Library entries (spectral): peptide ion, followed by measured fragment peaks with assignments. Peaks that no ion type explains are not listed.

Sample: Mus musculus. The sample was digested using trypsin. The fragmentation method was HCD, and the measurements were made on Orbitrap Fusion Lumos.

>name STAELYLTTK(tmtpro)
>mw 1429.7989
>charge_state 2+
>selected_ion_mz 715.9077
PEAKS
136.076=12 "immonium Y", 171.077=11 "b2-H2O+", 173.092=5 "internal TA", 189.087=7 "b2+", 197.128=3 "internal LT-H2O"
201.087=20 "internal AE", 215.139=5 "internal LT", 242.114=28 "b3-H2O+", 243.134=7 "internal EL", 249.160=8 "internal LY-CO"
260.124=8 "b3+", 277.155=10 "internal LY", 284.123=3 "internal TAE-H2O", 302.135=10 "internal TAE", 305.215=12 "tag ion"
314.171=21 "internal AEL", 361.173=8 "a4+", 371.156=17 "b4-H2O+", 388.186=3 "internal ELY-H2O", 389.167=33 "b4+"
406.198=3 "internal ELY", 415.218=3 "internal TAEL", 451.320=53 "y1+", 474.257=5 "a5+", 484.241=13 "b5-H2O+"
502.252=10 "b5+", 534.358=4 "y2-H2O+", 552.368=64 "y2+", 635.404=5 "y3-H2O+", 647.304=5 "b6-H2O+"
653.416=100 "y3+", 665.316=3 "b6+", 748.489=8 "y4-H2O+", 766.500=62 "y4+", 911.551=7 "y5-H2O+"
929.564=49 "y5+", 1042.647=8 "y6+"
Reliability: 99%